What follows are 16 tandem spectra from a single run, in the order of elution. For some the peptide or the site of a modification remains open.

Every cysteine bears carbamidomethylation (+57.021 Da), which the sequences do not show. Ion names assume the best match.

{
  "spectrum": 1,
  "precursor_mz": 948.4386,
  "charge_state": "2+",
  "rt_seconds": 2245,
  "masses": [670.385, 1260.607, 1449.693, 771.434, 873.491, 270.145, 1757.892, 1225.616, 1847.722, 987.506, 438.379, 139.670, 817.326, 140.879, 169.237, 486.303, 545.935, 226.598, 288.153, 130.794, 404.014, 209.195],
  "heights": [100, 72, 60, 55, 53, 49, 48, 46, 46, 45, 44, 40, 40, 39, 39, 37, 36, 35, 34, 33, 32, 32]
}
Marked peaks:
* 270.145 = b3-H2O
* 288.153 = b3
* 486.303 = y4
* 670.385 = y6
* 771.434 = y7
* 987.506 = y9
* 1260.607 = y12
Possible sequences:
  TSVCSTGSEDTTPSPITR 0.90
Chemical formula: C75H126N22O33S
Calculated mass: 1894.8578 Da

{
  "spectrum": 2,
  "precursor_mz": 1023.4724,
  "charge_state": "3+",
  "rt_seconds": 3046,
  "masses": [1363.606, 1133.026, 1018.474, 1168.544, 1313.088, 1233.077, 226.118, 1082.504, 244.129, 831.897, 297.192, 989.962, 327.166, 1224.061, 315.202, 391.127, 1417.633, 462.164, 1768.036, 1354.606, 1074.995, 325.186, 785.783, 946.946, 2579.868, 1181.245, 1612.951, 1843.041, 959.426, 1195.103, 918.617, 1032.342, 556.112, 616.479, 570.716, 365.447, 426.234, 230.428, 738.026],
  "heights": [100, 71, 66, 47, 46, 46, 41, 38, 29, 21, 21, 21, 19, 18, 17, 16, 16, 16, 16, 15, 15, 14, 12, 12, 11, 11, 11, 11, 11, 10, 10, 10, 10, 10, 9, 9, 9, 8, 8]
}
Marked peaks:
* 226.118 = b3-H2O
* 244.129 = b3
* 325.186 = b4-H2O
* 327.166 = int(QTP)
* 391.127 = int(TCE)
* 426.234 = b5-H2O
* 462.164 = int(TCEA)
* 831.897 = y14^2
* 989.962 = y17^2
* 1018.474 = y18^2
* 1082.504 = y19^2
* 1133.026 = y20^2
* 1168.544 = y21^2
* 1224.061 = y22-H2O^2
* 1233.077 = y22^2
* 1313.088 = y23^2
* 1354.606 = y24-H2O^2
* 1363.606 = y24^2
Possible sequences:
  VGSVTCEATQGSQTPVSETLRRDQCSQS 0.90
Chemical formula: C120H202N40O50S2
Calculated mass: 3067.3935 Da

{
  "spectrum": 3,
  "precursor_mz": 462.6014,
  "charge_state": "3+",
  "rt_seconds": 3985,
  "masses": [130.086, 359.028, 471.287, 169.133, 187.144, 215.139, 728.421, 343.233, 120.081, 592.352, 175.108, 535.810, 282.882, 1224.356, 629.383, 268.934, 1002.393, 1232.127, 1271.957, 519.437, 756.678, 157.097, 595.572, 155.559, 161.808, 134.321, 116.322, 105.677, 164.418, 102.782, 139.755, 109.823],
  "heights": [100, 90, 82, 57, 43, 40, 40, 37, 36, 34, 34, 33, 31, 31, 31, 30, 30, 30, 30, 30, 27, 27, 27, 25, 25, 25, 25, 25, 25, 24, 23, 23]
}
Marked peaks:
* 120.081 = F immonium
* 175.108 = a2
* 471.287 = y8^2
* 535.810 = y9^2
* 592.352 = y10^2
* 728.421 = y6-NH3
Possible sequences:
  TTIEPVAFRVPR 0.90
Chemical formula: C63H104N18O17
Calculated mass: 1384.7827 Da

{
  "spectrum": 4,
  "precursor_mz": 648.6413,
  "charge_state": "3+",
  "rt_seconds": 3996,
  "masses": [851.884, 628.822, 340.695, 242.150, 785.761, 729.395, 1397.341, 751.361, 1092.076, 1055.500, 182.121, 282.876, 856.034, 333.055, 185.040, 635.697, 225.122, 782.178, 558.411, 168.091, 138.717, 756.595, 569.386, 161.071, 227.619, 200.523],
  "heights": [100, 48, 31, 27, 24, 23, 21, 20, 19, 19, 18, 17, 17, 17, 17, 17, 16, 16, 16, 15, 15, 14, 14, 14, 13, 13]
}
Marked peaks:
* 225.122 = b2-NH3
* 242.150 = b2
* 340.695 = y5^2
* 628.822 = y10^2
* 851.884 = y14^2
Possible sequences:
  LQSDEDVSQFDTRFTR 0.60
  another sequence or form 0.40

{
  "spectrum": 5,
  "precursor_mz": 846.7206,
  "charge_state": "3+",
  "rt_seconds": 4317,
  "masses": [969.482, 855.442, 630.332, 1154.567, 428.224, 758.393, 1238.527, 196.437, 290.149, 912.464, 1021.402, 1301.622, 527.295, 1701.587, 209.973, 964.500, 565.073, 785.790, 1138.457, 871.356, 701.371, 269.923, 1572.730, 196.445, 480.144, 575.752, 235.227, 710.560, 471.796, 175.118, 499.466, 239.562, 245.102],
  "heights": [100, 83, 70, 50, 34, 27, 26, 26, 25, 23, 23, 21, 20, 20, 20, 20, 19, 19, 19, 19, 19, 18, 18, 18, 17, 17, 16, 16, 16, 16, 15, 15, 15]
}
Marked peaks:
* 175.118 = y1
* 428.224 = y9^2
* 575.752 = b11^2
* 630.332 = y6
* 701.371 = y7
* 758.393 = y8
* 855.442 = y9
* 912.464 = y10
* 969.482 = y11
* 1154.567 = y14
* 1301.622 = y15
Possible sequences:
  SADMDRGFVGNSFGGAGGPGAGGNNIR 0.90
Chemical formula: C104H160N36O37S
Calculated mass: 2537.1466 Da

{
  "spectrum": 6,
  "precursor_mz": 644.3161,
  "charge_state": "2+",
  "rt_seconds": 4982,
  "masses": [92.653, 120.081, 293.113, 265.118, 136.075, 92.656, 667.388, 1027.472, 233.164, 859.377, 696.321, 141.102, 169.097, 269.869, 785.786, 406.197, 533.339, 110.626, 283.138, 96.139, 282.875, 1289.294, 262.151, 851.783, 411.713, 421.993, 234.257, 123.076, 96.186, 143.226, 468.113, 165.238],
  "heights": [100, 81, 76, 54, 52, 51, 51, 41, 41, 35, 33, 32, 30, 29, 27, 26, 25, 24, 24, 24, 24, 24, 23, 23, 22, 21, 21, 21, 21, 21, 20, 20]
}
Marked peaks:
* 120.081 = F immonium
* 136.075 = Y immonium
* 233.164 = a2
* 696.321 = y6
* 859.377 = y7
* 1027.472 = y9
Possible sequences:
  FLPAYTGFDEK 0.90
Chemical formula: C62H86N12O18
Calculated mass: 1286.6183 Da

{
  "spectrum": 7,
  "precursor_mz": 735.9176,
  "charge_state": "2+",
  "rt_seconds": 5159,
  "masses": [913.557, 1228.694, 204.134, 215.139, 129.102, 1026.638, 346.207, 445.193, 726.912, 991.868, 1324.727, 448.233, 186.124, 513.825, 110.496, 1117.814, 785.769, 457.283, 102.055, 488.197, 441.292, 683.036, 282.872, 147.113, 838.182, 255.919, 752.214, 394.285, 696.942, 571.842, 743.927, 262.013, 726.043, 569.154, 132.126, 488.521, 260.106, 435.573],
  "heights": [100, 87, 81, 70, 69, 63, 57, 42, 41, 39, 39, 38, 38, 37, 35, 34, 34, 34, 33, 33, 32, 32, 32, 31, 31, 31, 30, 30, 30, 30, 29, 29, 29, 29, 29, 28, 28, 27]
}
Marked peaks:
* 102.055 = a1
* 129.102 = y1-H2O
* 147.113 = y1
* 186.124 = y2-H2O
* 204.134 = y2
* 215.139 = a2
* 346.207 = y4
* 445.193 = b4
* 448.233 = b8-H2O^2
* 457.283 = y9^2
* 513.825 = y10^2
* 726.912 = precursor-H2O^2
* 913.557 = y9
* 1026.638 = y10
* 1228.694 = y12
* 1324.727 = b13
Possible sequences:
  ELSDIAQRIVAAGK 0.90
Chemical formula: C63H111N19O21
Calculated mass: 1469.8202 Da

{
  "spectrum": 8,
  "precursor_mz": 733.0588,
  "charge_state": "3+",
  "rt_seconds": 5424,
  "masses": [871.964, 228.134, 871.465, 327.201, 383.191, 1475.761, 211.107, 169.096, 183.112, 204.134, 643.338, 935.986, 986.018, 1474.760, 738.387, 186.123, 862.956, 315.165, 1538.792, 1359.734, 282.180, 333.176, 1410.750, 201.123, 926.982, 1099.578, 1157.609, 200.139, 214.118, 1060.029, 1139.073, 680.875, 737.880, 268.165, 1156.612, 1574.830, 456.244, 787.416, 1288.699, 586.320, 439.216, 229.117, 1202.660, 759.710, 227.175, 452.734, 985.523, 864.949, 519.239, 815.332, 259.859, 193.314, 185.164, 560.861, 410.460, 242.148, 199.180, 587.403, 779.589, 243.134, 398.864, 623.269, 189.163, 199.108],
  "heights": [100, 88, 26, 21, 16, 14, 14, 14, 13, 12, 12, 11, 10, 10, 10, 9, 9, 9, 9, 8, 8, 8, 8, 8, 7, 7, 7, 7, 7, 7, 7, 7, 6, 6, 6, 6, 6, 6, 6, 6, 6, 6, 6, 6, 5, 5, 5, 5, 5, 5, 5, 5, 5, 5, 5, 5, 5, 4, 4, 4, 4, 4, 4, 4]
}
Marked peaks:
* 169.096 = int(PA)
* 186.123 = y2-H2O
* 200.139 = a2
* 201.123 = int(VE-CO)
* 204.134 = y2
* 211.107 = b2-NH3
* 214.118 = int(NV)
* 228.134 = b2
* 229.117 = int(VE)
* 268.165 = int(PAV)
* 315.165 = y3-H2O
* 327.201 = b3
* 333.176 = y3
* 383.191 = int(PAVD)
* 439.216 = b4-NH3
* 456.244 = b4
* 586.320 = y6
* 643.338 = y7
* 737.880 = y15^2
* 738.387 = y15^2 M+1
* 787.416 = y16^2
* 862.956 = y18-NH3^2
* 871.465 = y18^2
* 926.982 = y19-H2O^2
* 935.986 = y19^2
* 985.523 = y20^2
* 986.018 = y20^2 M+1
* 1288.699 = y13
* 1359.734 = y14
* 1474.760 = y15
* 1475.761 = y15 M+1
Possible sequences:
  LNVEPAVDASGVRVFGPGVEGK 0.99
Chemical formula: C97H157N27O31
Calculated mass: 2196.1539 Da

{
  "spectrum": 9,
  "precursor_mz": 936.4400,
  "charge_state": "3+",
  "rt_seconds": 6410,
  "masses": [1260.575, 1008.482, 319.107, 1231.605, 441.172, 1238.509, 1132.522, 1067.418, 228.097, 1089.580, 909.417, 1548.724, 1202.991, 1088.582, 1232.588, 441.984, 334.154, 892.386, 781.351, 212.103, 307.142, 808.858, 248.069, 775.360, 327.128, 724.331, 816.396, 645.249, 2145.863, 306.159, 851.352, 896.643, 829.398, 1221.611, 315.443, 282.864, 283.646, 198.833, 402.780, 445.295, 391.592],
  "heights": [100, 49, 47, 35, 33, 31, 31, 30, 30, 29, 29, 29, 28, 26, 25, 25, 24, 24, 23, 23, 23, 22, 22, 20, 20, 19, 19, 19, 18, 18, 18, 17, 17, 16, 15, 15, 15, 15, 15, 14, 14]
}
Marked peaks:
* 248.069 = b2
* 307.142 = y2
* 319.107 = b3
* 327.128 = int(PND)
* 441.172 = int(PNDN)
* 781.351 = y6
* 816.396 = b7
* 829.398 = y14-H2O^2
* 892.386 = y7-NH3
* 909.417 = y7
* 1008.482 = y8
* 1132.522 = b10
* 1221.611 = y10
* 1232.588 = a11
* 1260.575 = b11
Possible sequences:
  SCAIDLRQMGQPNDNVVQTLEMCK 0.90
Chemical formula: C113H191N35O40S4
Calculated mass: 2806.2870 Da

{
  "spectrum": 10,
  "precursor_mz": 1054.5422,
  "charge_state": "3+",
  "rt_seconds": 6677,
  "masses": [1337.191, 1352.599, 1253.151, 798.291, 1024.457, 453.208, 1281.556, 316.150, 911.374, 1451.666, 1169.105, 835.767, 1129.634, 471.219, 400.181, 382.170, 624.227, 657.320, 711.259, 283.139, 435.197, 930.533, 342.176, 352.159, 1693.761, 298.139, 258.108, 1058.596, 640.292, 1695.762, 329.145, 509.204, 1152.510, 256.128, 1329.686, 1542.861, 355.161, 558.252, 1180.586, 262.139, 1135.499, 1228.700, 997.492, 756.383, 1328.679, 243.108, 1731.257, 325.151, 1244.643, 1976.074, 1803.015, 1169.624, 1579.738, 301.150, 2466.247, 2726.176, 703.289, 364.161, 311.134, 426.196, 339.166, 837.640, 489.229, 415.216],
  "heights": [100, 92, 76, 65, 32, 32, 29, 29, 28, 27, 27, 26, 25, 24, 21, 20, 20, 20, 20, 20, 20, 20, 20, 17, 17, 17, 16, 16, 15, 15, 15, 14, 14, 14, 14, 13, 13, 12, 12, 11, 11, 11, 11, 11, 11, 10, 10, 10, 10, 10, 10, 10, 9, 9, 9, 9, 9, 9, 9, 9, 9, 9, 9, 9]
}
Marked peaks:
* 256.128 = int(SAP)
* 400.181 = b5-H2O
* 471.219 = b6-H2O
* 489.229 = b6
* 657.320 = b8
* 930.533 = y8
* 1058.596 = y9
* 1129.634 = y10
* 1169.105 = y22^2
* 1228.700 = y11
* 1244.643 = y24-NH3^2
* 1253.151 = y24^2
* 1328.679 = y26-NH3^2
* 1337.191 = y26^2
* 1542.861 = y14
* 1803.015 = y16
Possible sequences:
  AASTSAPAPASTSSGDLFSNIVAQGETVRQLK 0.90
Chemical formula: C134H221N39O49
Calculated mass: 3160.6000 Da
Another precursor seems to contribute: VTDVNQVAEQLLSSDSCDK (2+), giving y2 262.139, b3 316.150, b4 415.216, y4 509.204, y5 624.227, y6 711.259, y7 798.291, y8 911.374, y9 1024.457, y11 1281.556, y12 1352.599, y13 1451.666, y15 1693.761

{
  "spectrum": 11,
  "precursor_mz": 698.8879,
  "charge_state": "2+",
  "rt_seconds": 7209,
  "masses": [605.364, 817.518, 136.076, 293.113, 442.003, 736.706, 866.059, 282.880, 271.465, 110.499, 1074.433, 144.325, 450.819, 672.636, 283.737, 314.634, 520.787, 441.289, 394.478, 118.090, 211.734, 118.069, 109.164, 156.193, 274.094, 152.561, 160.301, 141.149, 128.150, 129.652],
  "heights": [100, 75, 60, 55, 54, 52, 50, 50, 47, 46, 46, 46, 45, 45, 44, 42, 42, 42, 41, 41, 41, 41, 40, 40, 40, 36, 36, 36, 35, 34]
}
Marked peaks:
* 136.076 = Y immonium
* 293.113 = b2
* 605.364 = y5
* 817.518 = y7
Possible sequences:
  EYTSVVLPFITK 0.90
Chemical formula: C67H105N13O19
Calculated mass: 1395.7650 Da

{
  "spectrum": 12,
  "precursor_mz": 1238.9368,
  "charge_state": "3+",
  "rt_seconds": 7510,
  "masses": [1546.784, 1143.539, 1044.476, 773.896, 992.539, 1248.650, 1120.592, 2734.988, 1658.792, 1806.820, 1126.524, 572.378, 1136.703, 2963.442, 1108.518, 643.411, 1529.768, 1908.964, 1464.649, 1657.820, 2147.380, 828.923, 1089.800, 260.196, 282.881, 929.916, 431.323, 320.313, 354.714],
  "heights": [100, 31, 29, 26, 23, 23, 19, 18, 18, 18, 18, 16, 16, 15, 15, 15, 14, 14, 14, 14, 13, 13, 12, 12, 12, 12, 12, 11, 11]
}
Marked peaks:
* 260.196 = y2
* 572.378 = y6
* 643.411 = y7
* 773.896 = y16^2
* 828.923 = y17-H2O^2
* 992.539 = y10
* 1044.476 = b8
* 1120.592 = y11
* 1126.524 = b9-NH3
* 1143.539 = b9
* 1248.650 = y13
* 1529.768 = y16-NH3
* 1546.784 = y16
* 1657.820 = y17-NH3
* 1806.820 = b15
* 1908.964 = y19
Possible sequences:
  QLERDLCEVTGYDNISFQPNSGAQGEYAGLAAIK 0.90
Chemical formula: C160H248N44O56S
Calculated mass: 3713.7632 Da

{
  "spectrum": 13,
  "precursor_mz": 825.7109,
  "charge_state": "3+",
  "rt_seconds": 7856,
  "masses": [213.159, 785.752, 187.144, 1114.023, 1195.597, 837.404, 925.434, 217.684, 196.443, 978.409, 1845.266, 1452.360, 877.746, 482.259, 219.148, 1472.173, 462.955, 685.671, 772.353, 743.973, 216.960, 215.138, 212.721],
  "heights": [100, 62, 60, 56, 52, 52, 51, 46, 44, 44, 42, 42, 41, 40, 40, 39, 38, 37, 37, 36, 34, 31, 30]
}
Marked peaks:
* 187.144 = a2
* 215.138 = b2
* 482.259 = y4
* 837.404 = y7
* 978.409 = b8
Possible sequences:
  TLQEDFDELQFNASPEEFTSK 0.60
  another sequence or form 0.40

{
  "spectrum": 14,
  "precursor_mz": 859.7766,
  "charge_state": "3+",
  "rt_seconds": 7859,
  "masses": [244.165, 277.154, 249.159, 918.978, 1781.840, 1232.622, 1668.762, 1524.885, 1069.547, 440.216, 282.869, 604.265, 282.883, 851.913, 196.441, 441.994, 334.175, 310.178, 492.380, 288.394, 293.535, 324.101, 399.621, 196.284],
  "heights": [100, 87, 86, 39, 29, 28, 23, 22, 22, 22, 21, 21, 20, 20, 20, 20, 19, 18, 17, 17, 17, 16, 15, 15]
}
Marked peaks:
* 244.165 = y2
* 249.159 = a2
* 277.154 = b2
* 334.175 = int(YLG)
* 440.216 = b3
* 918.978 = y16^2
* 1069.547 = y19^2
* 1232.622 = y21^2
Possible sequences:
  IYYLGMPYASRENALLYSDIPK 0.60
  another sequence or form 0.40

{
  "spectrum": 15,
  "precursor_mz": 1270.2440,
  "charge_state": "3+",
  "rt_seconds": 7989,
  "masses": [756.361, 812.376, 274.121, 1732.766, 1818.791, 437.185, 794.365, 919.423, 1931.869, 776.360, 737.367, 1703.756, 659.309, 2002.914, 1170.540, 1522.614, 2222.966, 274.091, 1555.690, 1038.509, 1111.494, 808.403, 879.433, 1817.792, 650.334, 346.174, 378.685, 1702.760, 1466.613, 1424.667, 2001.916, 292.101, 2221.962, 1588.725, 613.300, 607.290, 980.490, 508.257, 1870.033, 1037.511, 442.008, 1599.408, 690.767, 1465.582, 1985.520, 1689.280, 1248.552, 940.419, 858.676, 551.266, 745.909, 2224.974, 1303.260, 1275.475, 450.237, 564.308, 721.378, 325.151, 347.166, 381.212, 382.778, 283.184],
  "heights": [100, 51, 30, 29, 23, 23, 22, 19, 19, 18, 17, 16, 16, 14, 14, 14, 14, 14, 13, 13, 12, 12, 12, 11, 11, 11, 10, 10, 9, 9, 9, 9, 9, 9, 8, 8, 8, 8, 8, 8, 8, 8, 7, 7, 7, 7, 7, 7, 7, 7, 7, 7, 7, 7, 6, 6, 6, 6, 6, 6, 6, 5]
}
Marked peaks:
* 346.174 = int(TFP)
* 347.166 = y3
* 378.685 = y7^2
* 381.212 = int(PPSV)
* 613.300 = int(PICEL)
* 659.309 = y6
* 756.361 = y7
* 776.360 = int(PICELY)
* 794.365 = b8-H2O
* 812.376 = b8
* 919.423 = y8
* 940.419 = y16^2
* 1111.494 = y20^2
* 1424.667 = b13
* 1465.582 = y12
* 1522.614 = y13
* 1689.280 = y30^2
* 1732.766 = y15
* 2221.962 = y20
* 2222.966 = y20 M+1
Possible sequences:
  SQTDPPSVPICELYPSGTFPIGQECEYPPSQDGR 0.90
Chemical formula: C165H246N42O58S2
Calculated mass: 3807.7033 Da

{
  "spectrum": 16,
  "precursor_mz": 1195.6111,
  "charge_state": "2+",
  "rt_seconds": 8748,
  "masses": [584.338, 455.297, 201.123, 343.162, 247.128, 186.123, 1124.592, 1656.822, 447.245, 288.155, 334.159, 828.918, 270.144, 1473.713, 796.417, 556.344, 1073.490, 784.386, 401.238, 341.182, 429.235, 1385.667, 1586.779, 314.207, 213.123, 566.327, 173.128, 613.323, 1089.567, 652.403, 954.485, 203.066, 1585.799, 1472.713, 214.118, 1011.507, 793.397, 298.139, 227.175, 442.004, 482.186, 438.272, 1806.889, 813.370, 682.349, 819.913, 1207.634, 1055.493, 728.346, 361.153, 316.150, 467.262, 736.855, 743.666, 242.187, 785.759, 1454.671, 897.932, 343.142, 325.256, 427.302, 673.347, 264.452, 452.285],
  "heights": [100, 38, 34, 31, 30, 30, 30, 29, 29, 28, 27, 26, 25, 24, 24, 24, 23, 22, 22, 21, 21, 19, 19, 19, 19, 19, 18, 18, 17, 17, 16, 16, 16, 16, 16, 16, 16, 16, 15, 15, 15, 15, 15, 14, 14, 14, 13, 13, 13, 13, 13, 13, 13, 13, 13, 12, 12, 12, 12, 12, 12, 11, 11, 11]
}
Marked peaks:
* 173.128 = int(SL-CO)
* 186.123 = int(NV-CO)
* 201.123 = int(SL)
* 203.066 = int(SD)
* 214.118 = int(NV)
* 227.175 = int(IL)
* 242.187 = b2
* 247.128 = y2
* 270.144 = int(SSI-H2O)
* 288.155 = int(SSI)
* 314.207 = int(SIL)
* 316.150 = y3-H2O
* 334.159 = y3
* 343.142 = int(CSL-H2O)
* 343.162 = int(NVE)
* 361.153 = int(CSL)
* 401.238 = int(SSIL)
* 427.302 = a4
* 429.235 = y4-H2O
* 438.272 = b4-NH3
* 447.245 = y4
* 455.297 = b4
* 556.344 = a5
* 566.327 = b5-H2O
* 584.338 = b5
* 613.323 = b12^2
* 728.346 = b14-NH3^2
* 736.855 = b14^2
* 784.386 = b15-H2O^2
* 793.397 = b15^2
* 796.417 = b7
* 819.913 = b16-H2O^2
* 828.918 = b16^2
* 954.485 = b9
* 1011.507 = b10
* 1124.592 = b11
* 1207.634 = b12-H2O
* 1385.667 = b13
* 1472.713 = b14
* 1473.713 = b14 M+1
* 1585.799 = b15
* 1656.822 = b16
* 1806.889 = y18
Possible sequences:
  KINVEPDGTGLTCSLASSILSDL 0.99
Chemical formula: C101H172N26O38S
Calculated mass: 2389.2047 Da

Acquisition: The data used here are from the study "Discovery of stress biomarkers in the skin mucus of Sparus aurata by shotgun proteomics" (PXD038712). organism=Sparus aurata. Conditions of this sample: material: skin mucus; treatment: hypoxia. Protease: trypsin. Spectra from Q Exactive.